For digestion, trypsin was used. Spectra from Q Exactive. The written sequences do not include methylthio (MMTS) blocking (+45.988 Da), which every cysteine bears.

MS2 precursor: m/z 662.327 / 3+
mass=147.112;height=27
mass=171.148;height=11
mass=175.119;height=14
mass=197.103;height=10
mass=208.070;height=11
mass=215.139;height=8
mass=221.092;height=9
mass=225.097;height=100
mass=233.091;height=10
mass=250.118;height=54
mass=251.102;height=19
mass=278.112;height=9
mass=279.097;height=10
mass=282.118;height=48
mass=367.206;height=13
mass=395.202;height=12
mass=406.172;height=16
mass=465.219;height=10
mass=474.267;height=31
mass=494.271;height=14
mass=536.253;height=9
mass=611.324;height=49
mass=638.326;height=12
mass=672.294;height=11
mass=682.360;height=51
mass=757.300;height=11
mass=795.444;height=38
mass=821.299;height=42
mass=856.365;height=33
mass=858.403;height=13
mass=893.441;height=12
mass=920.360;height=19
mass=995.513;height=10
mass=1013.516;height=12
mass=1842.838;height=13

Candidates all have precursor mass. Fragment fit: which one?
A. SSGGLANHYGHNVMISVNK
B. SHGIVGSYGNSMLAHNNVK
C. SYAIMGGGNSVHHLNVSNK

B, sequence SHGIVGSYGNSMLAHNNVK. Count the b and y ions that match: 1 for A, 12 for B and 2 for C.

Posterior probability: 99%
Peak assignments: y1 at 147.112, a2 at 197.103, YG internal at 221.092, b2 at 225.097, SY-H2O internal at 233.091, SY internal at 251.102, b3 at 282.118, a4 at 367.206, b4 at 395.202, HNNV internal at 465.219, y4 at 474.267, b5 at 494.271, y5 at 611.324, b7 at 638.326, y6 at 682.360, y7 at 795.444, b9 at 858.403, y9-H2O at 995.513, y9 at 1013.516